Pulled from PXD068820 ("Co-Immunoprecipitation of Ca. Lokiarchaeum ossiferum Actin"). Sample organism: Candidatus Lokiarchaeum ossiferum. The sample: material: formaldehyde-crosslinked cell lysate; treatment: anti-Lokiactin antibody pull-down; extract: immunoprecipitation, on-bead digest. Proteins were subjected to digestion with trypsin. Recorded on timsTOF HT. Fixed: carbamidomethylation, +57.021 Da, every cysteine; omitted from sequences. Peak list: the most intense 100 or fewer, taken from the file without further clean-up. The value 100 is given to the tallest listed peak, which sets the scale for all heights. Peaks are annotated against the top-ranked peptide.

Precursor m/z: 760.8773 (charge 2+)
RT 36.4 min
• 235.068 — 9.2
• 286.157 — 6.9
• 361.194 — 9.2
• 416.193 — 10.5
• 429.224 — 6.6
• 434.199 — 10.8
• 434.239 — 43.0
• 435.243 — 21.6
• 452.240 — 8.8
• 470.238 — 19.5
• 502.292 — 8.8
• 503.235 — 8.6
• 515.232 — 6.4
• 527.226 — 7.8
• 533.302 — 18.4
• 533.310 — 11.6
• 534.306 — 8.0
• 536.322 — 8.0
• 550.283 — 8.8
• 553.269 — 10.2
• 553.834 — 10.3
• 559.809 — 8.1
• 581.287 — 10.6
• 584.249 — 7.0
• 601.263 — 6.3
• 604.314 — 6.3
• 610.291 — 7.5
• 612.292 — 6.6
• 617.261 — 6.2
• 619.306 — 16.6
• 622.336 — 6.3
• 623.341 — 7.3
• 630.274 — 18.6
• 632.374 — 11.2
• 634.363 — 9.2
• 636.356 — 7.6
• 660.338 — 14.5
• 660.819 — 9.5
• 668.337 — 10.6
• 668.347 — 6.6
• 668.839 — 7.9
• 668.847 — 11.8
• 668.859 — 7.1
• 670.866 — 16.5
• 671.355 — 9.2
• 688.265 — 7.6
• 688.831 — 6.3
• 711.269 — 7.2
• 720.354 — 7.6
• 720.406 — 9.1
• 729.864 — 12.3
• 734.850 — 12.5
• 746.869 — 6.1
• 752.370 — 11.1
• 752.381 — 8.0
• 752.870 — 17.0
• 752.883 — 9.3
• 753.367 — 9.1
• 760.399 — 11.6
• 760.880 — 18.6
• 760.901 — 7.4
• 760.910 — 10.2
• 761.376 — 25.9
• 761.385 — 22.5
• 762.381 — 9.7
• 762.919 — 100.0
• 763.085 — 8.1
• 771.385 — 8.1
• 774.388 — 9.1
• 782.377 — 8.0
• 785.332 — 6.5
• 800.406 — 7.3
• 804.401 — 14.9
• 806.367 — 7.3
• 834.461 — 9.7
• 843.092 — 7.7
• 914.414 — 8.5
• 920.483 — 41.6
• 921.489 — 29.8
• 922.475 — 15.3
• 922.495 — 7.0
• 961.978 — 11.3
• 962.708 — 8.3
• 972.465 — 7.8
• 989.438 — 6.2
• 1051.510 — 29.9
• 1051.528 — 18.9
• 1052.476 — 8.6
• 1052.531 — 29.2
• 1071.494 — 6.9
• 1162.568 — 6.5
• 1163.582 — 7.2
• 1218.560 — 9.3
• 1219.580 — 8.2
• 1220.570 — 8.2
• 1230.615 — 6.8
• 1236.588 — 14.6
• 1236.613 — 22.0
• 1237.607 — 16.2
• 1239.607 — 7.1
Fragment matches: 434.239: y3, 533.310: y4, 632.374: y5, 920.483: y8, 1051.528: y9, 1236.613: y11, 668.337: y12^2, 470.238: b5, 452.240: y8-NH3^2, 1162.568: y10-NH3, 581.287: y10-H2O^2, 1219.580: y11-NH3, 610.291: y11-NH3^2, 584.249: b6-NH3, 785.332: b8-NH3, 752.370: parent-NH3^2, 760.880: parent^2, 416.193: VGQM internal, 435.243: y3 isotope, 668.839: y12^2 isotope, 752.870: parent-NH3^2 isotope, 753.367: parent-NH3^2 2nd isotope, 761.376: parent^2 isotope, 921.489: y8 isotope, 922.495: y8 2nd isotope, 1237.607: y11 isotope
Leading candidate: GQVGQMSNSVVWTK, probability 99%
Mods: none
Chemical formula: C65H105N19O21S
Calculated mass: 1519.7453 Da
Mass error: -3.5 ppm
Backbone bonds with an ion: 7 of 13
From protein: Helicase ATP-binding domain-containing protein (NEF87_001046, A0ABY6HQD2)